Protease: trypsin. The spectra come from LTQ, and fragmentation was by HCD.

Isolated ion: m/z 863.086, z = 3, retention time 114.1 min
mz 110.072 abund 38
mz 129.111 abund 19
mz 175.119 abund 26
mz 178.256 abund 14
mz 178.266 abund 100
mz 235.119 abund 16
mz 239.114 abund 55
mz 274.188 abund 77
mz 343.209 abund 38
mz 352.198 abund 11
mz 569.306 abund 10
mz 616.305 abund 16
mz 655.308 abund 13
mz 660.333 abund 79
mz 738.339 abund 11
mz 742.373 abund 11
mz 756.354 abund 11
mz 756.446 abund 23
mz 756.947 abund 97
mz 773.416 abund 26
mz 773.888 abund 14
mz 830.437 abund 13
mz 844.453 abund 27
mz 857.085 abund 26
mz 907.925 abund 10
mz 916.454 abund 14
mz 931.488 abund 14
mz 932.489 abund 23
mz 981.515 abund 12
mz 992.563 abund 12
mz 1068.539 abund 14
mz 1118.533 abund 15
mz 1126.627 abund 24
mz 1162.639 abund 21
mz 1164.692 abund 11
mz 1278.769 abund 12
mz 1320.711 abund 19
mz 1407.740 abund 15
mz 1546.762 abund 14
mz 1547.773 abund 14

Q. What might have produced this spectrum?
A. HTITSDTPSTPFSFSHAIPSSDVR [very high, 99%]

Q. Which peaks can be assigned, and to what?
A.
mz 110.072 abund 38 immonium H
mz 129.111 abund 19 ?
mz 175.119 abund 26 y1
mz 178.256 abund 14 ?
mz 178.266 abund 100 ?
mz 235.119 abund 16 ?
mz 239.114 abund 55 b2
mz 274.188 abund 77 y2
mz 343.209 abund 38 ?
mz 352.198 abund 11 b3
mz 569.306 abund 10 ?
mz 616.305 abund 16 ?
mz 655.308 abund 13 b6
mz 660.333 abund 79 y6
mz 738.339 abund 11 b7-H2O
mz 742.373 abund 11 ?
mz 756.354 abund 11 b7
mz 756.446 abund 23 ?
mz 756.947 abund 97 ?
mz 773.416 abund 26 y7
mz 773.888 abund 14 y14^2
mz 830.437 abund 13 ?
mz 844.453 abund 27 y8
mz 857.085 abund 26 parent-H2O^3
mz 907.925 abund 10 b17^2
mz 916.454 abund 14 y17^2
mz 931.488 abund 14 ?
mz 932.489 abund 23 ?
mz 981.515 abund 12 y9
mz 992.563 abund 12 ?
mz 1068.539 abund 14 y10
mz 1118.533 abund 15 y21^2
mz 1126.627 abund 24 ?
mz 1162.639 abund 21 ?
mz 1164.692 abund 11 ?
mz 1278.769 abund 12 ?
mz 1320.711 abund 19 ?
mz 1407.740 abund 15 ?
mz 1546.762 abund 14 y14
mz 1547.773 abund 14 y14 isotope

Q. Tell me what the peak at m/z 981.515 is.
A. Peak at m/z 981.515, assigned y9: the last 9 residues (HAIPSSDVR), charge 1+.

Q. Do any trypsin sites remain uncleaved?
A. There are none.

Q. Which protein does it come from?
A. Carbamoyl-phosphate-synthetase protein (RHE_CH01519, Q2KA14), residues 321 to 344.